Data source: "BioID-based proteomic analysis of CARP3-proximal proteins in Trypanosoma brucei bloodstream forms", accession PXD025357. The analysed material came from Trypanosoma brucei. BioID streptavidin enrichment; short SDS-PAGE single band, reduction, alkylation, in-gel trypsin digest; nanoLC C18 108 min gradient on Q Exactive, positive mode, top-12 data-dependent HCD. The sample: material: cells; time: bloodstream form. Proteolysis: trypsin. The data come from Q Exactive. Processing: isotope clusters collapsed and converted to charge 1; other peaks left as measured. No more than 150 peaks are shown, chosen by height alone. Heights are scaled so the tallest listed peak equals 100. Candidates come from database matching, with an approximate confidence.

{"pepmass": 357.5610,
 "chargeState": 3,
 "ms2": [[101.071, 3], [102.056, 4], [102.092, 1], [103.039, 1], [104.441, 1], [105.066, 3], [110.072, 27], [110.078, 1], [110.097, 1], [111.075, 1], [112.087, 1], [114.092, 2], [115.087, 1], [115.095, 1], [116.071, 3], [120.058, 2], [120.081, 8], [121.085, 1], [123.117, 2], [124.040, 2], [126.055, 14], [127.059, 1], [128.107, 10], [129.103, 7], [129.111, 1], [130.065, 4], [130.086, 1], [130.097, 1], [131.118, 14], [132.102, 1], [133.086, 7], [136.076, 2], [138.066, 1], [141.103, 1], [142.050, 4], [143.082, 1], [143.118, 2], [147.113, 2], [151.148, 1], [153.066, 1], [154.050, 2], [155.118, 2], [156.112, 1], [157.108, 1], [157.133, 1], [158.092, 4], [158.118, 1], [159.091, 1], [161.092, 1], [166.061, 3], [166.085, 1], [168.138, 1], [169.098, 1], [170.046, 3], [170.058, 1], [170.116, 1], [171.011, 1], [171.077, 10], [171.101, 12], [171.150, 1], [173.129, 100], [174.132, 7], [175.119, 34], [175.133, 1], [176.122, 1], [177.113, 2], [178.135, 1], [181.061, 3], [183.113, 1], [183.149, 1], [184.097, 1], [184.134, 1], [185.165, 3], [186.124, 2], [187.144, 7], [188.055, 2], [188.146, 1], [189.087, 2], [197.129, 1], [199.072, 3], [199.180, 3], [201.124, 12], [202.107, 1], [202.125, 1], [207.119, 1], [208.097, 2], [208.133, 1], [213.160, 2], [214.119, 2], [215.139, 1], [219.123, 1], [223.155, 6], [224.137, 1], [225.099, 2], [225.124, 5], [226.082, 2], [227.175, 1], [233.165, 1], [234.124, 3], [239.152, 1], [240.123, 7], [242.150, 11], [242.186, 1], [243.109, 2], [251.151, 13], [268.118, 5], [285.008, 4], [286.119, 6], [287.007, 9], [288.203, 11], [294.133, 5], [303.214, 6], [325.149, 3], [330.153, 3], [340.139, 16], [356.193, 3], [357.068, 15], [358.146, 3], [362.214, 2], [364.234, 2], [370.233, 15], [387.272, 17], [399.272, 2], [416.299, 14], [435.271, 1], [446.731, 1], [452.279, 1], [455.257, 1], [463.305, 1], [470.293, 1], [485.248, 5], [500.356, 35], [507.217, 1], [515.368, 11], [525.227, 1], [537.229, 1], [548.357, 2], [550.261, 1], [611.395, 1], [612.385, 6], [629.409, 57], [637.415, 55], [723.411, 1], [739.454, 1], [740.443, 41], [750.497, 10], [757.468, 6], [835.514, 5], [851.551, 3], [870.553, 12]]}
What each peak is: 175.119 is y1 +R, 303.214 is y2 +K, 416.299 is y3 +L, 515.368 is y4 +V, 629.409 is y5 +N, 757.468 is y6 +Q, 870.553 is y7 +I, 201.124 is b2 +SI, 157.108 is y1-18, 158.092 is y1-17, 399.272 is y3-17, 612.385 is y5-17, 740.443 is y6-17, 183.113 is b2-18, 173.129 is a2, 356.193 is internal IQN, 101.071 is immonium Q, 112.087 is immonium R-17, 174.132 is a2 isotope, 175.133 is a2 2nd isotope, 176.122 is y1 isotope, 202.125 is b2 isotope
Call: SIIQNVLKR
Estimated confidence: firm, 99%
Molecular formula: C47H87N15O13; Monoisotopic mass: 1069.6608 Da; Mass error: +0.4 ppm; Cleavages seen: 7 of 8; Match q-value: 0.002; From protein: Large ribosomal subunit protein eL42 (RPL44, P17843); Protein positions: 79-87; Measured neutral mass: 1069.661 Da